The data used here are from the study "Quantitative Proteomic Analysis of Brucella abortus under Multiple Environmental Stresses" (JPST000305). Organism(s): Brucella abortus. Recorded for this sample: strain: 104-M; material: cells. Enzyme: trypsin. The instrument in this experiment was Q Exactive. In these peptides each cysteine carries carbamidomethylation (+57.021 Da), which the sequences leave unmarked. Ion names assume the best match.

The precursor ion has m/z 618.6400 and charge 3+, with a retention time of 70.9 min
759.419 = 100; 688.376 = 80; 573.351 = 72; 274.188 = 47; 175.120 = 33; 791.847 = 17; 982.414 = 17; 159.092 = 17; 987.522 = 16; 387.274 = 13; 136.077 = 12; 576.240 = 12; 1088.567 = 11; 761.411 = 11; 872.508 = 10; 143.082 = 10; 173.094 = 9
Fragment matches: y_1 at 175.120, y_2 at 274.188, y_3 at 387.274, y_4 at 573.351, y_5 at 688.376, y_6 at 759.419, y_7 at 872.508, y_8 at 987.522, y_9 at 1088.567, b_2 at 143.082, b_11 at 982.414, b_7-H2O at 576.240, int TA at 173.094, immonium Y at 136.077, immonium W at 159.092
Suggested sequence: AAGSGYSTATDLADWLVR
How sure: very strong
Mods: none; Molecular formula: C81H124N22O28; Precursor error: +1.4 ppm; Share of listed intensity explained: 94%; From protein: Argininosuccinate lyase (argH, Q57AS3); Residues: 365-382; Order not shown by the fragments: G3-A9